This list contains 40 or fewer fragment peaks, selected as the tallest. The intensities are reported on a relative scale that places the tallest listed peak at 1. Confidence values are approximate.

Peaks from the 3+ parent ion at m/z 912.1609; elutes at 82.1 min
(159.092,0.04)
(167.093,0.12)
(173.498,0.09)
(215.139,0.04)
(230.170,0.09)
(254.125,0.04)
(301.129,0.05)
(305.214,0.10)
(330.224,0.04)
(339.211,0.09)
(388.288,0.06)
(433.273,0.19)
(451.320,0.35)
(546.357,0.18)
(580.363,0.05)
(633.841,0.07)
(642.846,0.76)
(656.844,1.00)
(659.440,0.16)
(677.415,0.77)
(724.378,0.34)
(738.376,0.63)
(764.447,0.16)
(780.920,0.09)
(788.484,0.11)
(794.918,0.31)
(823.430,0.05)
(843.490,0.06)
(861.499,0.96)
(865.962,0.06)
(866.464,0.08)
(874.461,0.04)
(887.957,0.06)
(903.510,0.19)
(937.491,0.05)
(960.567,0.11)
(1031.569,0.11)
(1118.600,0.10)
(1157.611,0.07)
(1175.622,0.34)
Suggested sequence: [TMTpro]-QIIEDQSGHYIWVPSPEK[TMTpro] (secure)
Error: -0.5 ppm; Intensity explained: 76%; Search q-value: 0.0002; Organism: Rattus norvegicus
Matched peaks: 159.092 = Imm-W | 301.129 = internal HY | 305.214 = tag ion | 339.211 = y3++ | 433.273 = b1 | 451.320 = y1 | 546.357 = b2 | 580.363 = y2 | 656.844 = b9++ | 659.440 = b3 | 677.415 = y3 | 738.376 = b10++ | 764.447 = y4 | 788.484 = b4 | 794.918 = b11++ | 843.490 = y5-H2O | 861.499 = y5 | 887.957 = b12++ | 903.510 = b5 | 937.491 = b13++ | 960.567 = y6 | 1031.569 = b6 | 1118.600 = b7 | 1157.611 = b8-H2O | 1175.622 = b8

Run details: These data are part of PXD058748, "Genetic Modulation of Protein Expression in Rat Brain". Organism of origin: Rattus norvegicus. Recorded for this sample: material: whole brain. Proteins were proteolysed with trypsin. Peptides were fragmented with HCD and the spectra were recorded on Orbitrap Fusion.